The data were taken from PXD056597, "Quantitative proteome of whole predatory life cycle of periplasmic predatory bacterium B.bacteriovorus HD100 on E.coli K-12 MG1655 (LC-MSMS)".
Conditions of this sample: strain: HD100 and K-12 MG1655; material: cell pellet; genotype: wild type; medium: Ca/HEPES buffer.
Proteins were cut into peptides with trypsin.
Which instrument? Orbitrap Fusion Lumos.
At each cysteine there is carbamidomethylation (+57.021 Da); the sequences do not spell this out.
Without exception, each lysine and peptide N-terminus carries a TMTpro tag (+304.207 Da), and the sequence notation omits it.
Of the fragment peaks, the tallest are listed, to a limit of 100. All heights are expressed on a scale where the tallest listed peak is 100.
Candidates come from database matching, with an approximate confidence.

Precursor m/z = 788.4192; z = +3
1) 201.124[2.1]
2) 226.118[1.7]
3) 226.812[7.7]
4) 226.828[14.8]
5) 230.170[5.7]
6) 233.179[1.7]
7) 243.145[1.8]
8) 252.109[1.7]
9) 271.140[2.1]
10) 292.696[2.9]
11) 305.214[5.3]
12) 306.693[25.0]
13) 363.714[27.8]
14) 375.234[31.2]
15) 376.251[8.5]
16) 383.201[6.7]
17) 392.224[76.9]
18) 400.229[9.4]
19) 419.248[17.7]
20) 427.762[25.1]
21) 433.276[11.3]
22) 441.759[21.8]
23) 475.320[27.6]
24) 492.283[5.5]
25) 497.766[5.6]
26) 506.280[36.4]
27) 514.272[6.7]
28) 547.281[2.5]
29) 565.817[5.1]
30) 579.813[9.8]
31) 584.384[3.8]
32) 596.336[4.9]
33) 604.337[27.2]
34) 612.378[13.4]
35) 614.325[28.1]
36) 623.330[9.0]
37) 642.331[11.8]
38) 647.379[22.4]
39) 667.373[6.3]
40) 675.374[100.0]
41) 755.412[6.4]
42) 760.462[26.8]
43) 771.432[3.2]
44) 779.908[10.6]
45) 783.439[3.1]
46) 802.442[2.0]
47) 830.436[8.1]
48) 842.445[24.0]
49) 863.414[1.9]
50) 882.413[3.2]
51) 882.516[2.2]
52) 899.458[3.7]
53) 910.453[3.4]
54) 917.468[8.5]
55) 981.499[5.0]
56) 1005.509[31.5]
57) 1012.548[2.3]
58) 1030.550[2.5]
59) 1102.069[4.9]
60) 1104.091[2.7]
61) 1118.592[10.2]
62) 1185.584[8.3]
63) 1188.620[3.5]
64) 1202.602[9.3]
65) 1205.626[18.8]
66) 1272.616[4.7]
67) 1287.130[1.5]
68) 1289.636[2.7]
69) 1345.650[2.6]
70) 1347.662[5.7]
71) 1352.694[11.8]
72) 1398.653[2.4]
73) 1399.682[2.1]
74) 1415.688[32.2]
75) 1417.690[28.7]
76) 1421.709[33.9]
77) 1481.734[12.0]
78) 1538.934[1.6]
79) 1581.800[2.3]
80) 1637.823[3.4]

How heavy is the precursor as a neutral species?
Result 2362.236 Da; calc: (m/z − 1.00728) × 3.

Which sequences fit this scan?
1. AVHNGVEFSLYSIQNPQR: 99%

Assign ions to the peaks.
201.124 SL internal
226.118 PQ internal
252.109 HN internal
271.140 NGV internal
305.214 intact tag
306.693 b3²⁺
363.714 b4²⁺
376.251 b1
383.201 y3-NH3
392.224 b5²⁺
400.229 y3
441.759 b6²⁺
475.320 b2
497.766 b7-NH3²⁺
506.280 b7²⁺
514.272 y4
579.813 b8²⁺
584.384 a3
612.378 b3
614.325 b9-H2O²⁺
623.330 b9²⁺
642.331 y5
755.412 y6
783.439 b5
842.445 y7
882.516 b6
1005.509 y8
1118.592 y9
1205.626 y10
1352.694 y11
1481.734 y12
1637.823 y14
Likely interfering peptide: SGFAYSIGDSIR/2 at m/z 788.92, with y3 375.234, y5 547.281, b3 596.336, b4 667.373, b5 830.436, b6 917.468, y9 981.499, b7 1030.550, y11 1185.584, b9 1202.602, b10 1289.636